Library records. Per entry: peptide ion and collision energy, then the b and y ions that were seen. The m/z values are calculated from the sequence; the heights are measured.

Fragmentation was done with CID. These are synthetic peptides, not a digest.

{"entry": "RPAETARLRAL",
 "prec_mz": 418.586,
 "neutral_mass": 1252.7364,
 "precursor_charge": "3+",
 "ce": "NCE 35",
 "peaks": {"132.102": [2, "y1"],"203.139": [3, "y2"],"236.666": [2, "y4^2"],"254.161": [6, "b2"],"278.148": [1, "b5^2"],"314.716": [1, "y5^2"],"325.198": [7, "b3"],"350.235": [3, "y6^2"],"359.240": [6, "y3"],"391.717": [10, "b7^2"],"400.759": [100, "y7^2"],"448.259": [5, "b8^2"],"454.241": [40, "b4"],"465.280": [2, "y8^2"],"472.324": [19, "y4"],"500.799": [11, "y9^2"],"526.310": [2, "b9^2"],"549.325": [82, "y10^2"],"555.289": [7, "b5"],"626.326": [3, "b6"]}}

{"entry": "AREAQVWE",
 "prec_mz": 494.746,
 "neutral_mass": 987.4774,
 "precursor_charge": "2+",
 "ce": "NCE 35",
 "peaks": {"148.060": [10, "y1"],"228.146": [3, "b2"],"334.140": [69, "y2"],"357.188": [1, "b3"],"421.219": [90, "b7^2"],"428.225": [4, "b4"],"433.208": [15, "y3"],"459.227": [1, "y7^2"],"556.284": [25, "b5"],"561.267": [3, "y4"],"655.352": [100, "b6"],"761.346": [3, "y6"],"841.432": [57, "b7"]}}

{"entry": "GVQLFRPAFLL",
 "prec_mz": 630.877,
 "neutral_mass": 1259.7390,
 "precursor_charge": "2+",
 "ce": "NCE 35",
 "peaks": {"245.186": [8, "y2"],"285.156": [5, "b3"],"358.726": [2, "y6^2"],"392.254": [2, "y3"],"398.240": [5, "b4"],"399.735": [1, "b7^2"],"488.803": [2, "y8^2"],"508.787": [5, "b9^2"],"545.308": [6, "b5"],"552.832": [16, "y9^2"],"560.344": [28, "y5"],"565.329": [100, "b10^2"],"602.366": [8, "y10^2"],"701.409": [26, "b6"],"716.445": [8, "y6"],"863.514": [7, "y7"],"869.499": [5, "b8"],"976.598": [8, "y8"],"1016.568": [20, "b9"],"1129.652": [6, "b10"]}}

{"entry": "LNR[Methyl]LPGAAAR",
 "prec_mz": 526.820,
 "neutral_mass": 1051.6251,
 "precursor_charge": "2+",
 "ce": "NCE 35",
 "peaks": {"175.119": [16, "y1"],"228.134": [6, "b2"],"246.156": [3, "y2"],"271.656": [3, "y6^2"],"304.698": [2, "b5^2"],"317.193": [2, "y3"],"328.198": [3, "y7^2"],"333.208": [1, "b6^2"],"368.727": [2, "b7^2"],"388.230": [3, "y4"],"398.251": [20, "b3"],"404.245": [38, "b8^2"],"413.256": [8, "y8^2"],"439.764": [6, "b9^2"],"445.252": [9, "y5"],"470.278": [8, "y9^2"],"511.335": [23, "b4"],"542.305": [100, "y6"],"608.388": [2, "b5"],"655.389": [58, "y7"],"665.409": [6, "b6"],"736.446": [13, "b7"],"807.484": [23, "b8"],"878.521": [44, "b9"]}}